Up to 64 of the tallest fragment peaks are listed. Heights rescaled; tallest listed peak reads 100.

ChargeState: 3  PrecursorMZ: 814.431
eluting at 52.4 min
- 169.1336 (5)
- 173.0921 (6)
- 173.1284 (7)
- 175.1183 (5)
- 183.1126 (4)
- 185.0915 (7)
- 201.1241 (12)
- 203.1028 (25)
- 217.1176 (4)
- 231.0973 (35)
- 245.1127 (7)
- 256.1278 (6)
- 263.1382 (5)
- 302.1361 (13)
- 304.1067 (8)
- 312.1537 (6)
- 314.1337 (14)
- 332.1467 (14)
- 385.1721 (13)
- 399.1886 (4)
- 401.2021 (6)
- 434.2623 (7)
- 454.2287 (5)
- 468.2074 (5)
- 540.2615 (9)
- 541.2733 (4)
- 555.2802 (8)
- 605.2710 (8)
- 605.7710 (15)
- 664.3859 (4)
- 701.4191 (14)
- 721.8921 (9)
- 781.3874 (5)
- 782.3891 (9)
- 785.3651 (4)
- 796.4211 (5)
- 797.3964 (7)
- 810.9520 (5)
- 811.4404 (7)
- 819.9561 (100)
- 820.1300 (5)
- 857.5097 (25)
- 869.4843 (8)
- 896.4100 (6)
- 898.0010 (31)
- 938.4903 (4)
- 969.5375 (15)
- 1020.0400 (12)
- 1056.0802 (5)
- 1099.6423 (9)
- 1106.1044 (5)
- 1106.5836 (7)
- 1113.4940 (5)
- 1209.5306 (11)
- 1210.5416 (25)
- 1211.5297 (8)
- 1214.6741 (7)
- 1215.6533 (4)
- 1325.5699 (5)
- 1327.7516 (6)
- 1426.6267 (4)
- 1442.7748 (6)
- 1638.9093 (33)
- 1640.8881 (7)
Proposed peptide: TETATE[+14.0157]GVPVDLDNKGVGPITSVK [strong]
Mods: methylation on E6 | Elemental formula: C105H177N27O39 | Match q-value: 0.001
Ion assignments:
- 169.1336 (5) unassigned
- 173.0921 (6) int TA
- 173.1284 (7) unassigned
- 175.1183 (5) unassigned
- 183.1126 (4) unassigned
- 185.0915 (7) unassigned
- 201.1241 (12) unassigned
- 203.1028 (25) a2
- 217.1176 (4) int TE[+14.0157]-CO
- 231.0973 (35) b2
- 245.1127 (7) int TE[+14.0157]
- 256.1278 (6) unassigned
- 263.1382 (5) unassigned
- 302.1361 (13) int ETA
- 304.1067 (8) unassigned
- 312.1537 (6) int PVD
- 314.1337 (14) b3-H2O
- 332.1467 (14) b3
- 385.1721 (13) b4-H2O
- 399.1886 (4) unassigned
- 401.2021 (6) int TE[+14.0157]GV
- 434.2623 (7) y4
- 454.2287 (5) unassigned
- 468.2074 (5) unassigned
- 540.2615 (9) unassigned
- 541.2733 (4) unassigned
- 555.2802 (8) unassigned
- 605.2710 (8) unassigned
- 605.7710 (15) unassigned
- 664.3859 (4) y13^2
- 701.4191 (14) y7
- 721.8921 (9) y14^2
- 781.3874 (5) unassigned
- 782.3891 (9) unassigned
- 785.3651 (4) b8-H2O
- 796.4211 (5) unassigned
- 797.3964 (7) unassigned
- 810.9520 (5) y16-H2O^2
- 811.4404 (7) y16-NH3^2
- 819.9561 (100) y16^2
- 820.1300 (5) unassigned
- 857.5097 (25) y9
- 869.4843 (8) y17^2
- 896.4100 (6) unassigned
- 898.0010 (31) y18^2
- 938.4903 (4) unassigned
- 969.5375 (15) y19^2
- 1020.0400 (12) y20^2
- 1056.0802 (5) unassigned
- 1099.6423 (9) y11
- 1106.1044 (5) y22^2
- 1106.5836 (7) unassigned
- 1113.4940 (5) unassigned
- 1209.5306 (11) unassigned
- 1210.5416 (25) unassigned
- 1211.5297 (8) unassigned
- 1214.6741 (7) y12
- 1215.6533 (4) unassigned
- 1325.5699 (5) unassigned
- 1327.7516 (6) y13
- 1426.6267 (4) unassigned
- 1442.7748 (6) y14
- 1638.9093 (33) y16
- 1640.8881 (7) unassigned

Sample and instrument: The sample was taken from Maribacter sp. MAR_2009_72. Sample conditions: strain: MAR_2009_72 (DSM 29384); material: cells; medium: HaHa_100V with 0.3 g/L casamino acids; treatment: galactose; dose: 2 g/L; time: harvest at OD600 0.25. The proteins had been digested by trypsin. Tandem mass spectra were obtained on Q Exactive HF by means of HCD fragmentation.